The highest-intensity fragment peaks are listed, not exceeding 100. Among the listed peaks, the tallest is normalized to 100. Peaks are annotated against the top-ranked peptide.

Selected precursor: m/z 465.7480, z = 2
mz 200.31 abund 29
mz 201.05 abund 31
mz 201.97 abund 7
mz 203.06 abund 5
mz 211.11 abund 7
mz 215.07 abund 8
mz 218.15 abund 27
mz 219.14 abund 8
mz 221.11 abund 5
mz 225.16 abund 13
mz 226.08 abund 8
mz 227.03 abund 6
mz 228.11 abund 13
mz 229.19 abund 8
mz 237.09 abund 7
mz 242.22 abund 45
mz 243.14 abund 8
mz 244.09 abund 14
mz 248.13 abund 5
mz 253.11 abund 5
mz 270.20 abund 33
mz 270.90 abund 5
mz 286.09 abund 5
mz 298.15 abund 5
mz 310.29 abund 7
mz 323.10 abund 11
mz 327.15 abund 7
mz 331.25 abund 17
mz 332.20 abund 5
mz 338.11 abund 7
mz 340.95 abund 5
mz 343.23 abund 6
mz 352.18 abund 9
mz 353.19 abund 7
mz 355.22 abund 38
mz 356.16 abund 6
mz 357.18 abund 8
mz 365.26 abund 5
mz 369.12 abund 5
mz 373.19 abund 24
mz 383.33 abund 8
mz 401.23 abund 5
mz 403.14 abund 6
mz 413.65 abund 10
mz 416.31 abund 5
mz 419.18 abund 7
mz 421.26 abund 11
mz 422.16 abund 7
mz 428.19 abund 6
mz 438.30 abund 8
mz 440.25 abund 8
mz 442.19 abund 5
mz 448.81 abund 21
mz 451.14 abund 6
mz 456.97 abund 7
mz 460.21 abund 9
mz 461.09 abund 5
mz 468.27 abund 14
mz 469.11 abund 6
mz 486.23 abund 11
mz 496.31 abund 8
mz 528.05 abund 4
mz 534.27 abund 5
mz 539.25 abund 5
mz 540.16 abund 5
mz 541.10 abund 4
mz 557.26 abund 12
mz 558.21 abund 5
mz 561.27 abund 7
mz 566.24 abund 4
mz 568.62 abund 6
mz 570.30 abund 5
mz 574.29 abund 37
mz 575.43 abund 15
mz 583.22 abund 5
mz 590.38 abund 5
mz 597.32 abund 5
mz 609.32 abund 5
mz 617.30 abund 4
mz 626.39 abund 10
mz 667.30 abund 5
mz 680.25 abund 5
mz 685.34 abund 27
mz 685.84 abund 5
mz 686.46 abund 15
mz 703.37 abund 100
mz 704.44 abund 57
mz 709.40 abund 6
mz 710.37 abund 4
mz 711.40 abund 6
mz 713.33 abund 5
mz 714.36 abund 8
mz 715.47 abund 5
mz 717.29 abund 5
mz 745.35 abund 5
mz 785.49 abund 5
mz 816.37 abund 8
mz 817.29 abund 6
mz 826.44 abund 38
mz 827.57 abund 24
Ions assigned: 218.15 -> y2; 331.25 -> y3; 460.21 -> y4; 574.29 -> y5; 703.37 -> y6; 352.18 -> y6 2+; 816.37 -> y7; 228.11 -> b2; 357.18 -> b3; 713.33 -> b6; 557.26 -> y5-NH3; 211.11 -> b2-NH3; 583.22 -> b5-NH3; 685.34 -> y6-H2O or a6; 558.21 -> y5-NH3 isotope; 575.43 -> y5 isotope; 704.44 -> y6 isotope
Proposed sequence: NIENELAK 99%
PTMs: none; Formula: C39H67N11O15; Calculated mass: 929.4818 Da; Mass error: -0.4 ppm; Bond coverage: 6 of 7; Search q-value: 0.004; Observed mass: 929.481 Da

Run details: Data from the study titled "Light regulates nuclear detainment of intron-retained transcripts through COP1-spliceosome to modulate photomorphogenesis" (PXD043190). Species: Arabidopsis thaliana. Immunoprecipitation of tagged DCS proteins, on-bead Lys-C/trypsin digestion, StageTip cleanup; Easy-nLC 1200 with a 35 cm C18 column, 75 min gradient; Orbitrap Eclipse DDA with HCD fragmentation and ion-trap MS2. Conditions of this sample: genotype: DCS5 overexpression (YFP tag); treatment: immunoprecipitation bait DCS5 (YFP tag). Peptides were generated by digestion with trypsin. Fragmented using HCD. Low-resolution MS/MS; allow 0.5 m/z on fragment masses.